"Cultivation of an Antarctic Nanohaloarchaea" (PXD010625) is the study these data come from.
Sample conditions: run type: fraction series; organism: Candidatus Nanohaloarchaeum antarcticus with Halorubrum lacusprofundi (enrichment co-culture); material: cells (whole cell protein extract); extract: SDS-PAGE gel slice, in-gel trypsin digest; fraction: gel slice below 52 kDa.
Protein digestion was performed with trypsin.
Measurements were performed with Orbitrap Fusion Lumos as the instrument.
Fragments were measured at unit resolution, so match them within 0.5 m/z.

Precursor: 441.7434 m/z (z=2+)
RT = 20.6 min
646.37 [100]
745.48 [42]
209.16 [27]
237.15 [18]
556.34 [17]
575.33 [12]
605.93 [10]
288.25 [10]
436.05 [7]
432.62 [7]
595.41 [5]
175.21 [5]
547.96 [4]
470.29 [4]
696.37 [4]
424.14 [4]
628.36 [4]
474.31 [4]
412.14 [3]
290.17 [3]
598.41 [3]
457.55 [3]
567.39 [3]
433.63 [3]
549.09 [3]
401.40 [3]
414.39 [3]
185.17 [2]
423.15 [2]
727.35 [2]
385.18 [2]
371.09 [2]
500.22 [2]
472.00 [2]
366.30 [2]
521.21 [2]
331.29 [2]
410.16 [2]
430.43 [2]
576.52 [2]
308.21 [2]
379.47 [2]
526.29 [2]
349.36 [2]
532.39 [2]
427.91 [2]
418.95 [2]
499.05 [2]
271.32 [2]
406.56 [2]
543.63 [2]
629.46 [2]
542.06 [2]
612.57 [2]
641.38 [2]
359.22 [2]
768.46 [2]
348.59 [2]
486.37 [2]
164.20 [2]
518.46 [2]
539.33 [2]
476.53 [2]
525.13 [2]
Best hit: HVATGELR 0.99
PTMs: none | Calculated mass: 881.4719 Da | Precursor error: +0.4 ppm | Share of listed intensity explained: 62% | Cleavages seen: 6 of 7 | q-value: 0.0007 | Order not fixed by the main ion series: G5-E6
What each peak is: y1 = 175.21, a2 = 209.16, b2 = 237.15, y2 = 288.25, b3-H2O = 290.17, b3 = 308.21, y4 = 474.31, y5 = 575.33, y5+i = 576.52, b6 = 595.41, y6-H2O = 628.36, y6 = 646.37, y7-H2O = 727.35, y7 = 745.48